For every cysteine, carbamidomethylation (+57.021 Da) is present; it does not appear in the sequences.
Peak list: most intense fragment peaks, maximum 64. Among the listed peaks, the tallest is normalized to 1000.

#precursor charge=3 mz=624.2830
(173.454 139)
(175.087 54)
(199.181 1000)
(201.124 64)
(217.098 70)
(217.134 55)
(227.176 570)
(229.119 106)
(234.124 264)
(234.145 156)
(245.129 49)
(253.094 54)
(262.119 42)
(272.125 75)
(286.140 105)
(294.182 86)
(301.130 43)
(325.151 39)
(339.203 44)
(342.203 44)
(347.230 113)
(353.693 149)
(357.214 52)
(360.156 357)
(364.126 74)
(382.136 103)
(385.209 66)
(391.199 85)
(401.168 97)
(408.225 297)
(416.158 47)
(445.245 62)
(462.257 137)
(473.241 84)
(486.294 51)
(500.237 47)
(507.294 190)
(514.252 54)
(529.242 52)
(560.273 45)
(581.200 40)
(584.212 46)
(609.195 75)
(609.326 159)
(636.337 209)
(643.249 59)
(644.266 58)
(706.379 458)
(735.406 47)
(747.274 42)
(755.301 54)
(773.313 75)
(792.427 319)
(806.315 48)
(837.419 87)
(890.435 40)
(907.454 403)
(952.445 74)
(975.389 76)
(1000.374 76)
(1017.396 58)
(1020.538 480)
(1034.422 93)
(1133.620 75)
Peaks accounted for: {"y2 +SK": 234.145, "y3 +L": 347.230, "y4 +D": 462.257, "y5 +F": 609.326, "y6 +P": 706.379, "y6²⁺": 353.693, "y7 +M": 837.419, "y8 +D": 952.445, "b2 +NF": 262.119, "b5 +EDH": 643.249, "b6 +Y": 806.315, "b8 +ID": 1034.422, "b8-NH3": 1017.396, "a2": 234.124, "internal PFD": 360.156, "internal EDH-H2O": 364.126, "internal EDH": 382.136, "internal DHY": 416.158, "internal PFDL": 473.241, "internal DHYI": 529.242, "internal PFDLS": 560.273}
ID: NFEDHYIDMPFDLSK
Confidence in the match: 99%
Calculated mass: 1869.8244 Da; Precursor mass error: +1.5 ppm; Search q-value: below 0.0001; Protein: Lon protease (lon, Q8RHK0); Position in protein: 444-458; Protein's organism: Fusobacterium nucleatum; Neutral mass: 1869.827 Da; Order not shown by the fragments: N1-F2, E3-H5, S14-K15

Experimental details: The sample comes from Fusobacterium nucleatum subsp. nucleatum ATCC 23726. The study maps transcript 5' and 3' ends in Fusobacterium nucleatum and characterises FoxJ, a sigma E-dependent small RNA. Proteomics compared cells overexpressing FoxJ from a plasmid with empty-plasmid controls, by analysis of an excised SDS gel band and by label-free total proteome analysis. Conditions of this sample: strain: ATCC 23726; material: cells; genome: NZ_CP028109.1. The sample was digested using trypsin. The instrument was Orbitrap Fusion, and the fragmentation method was HCD.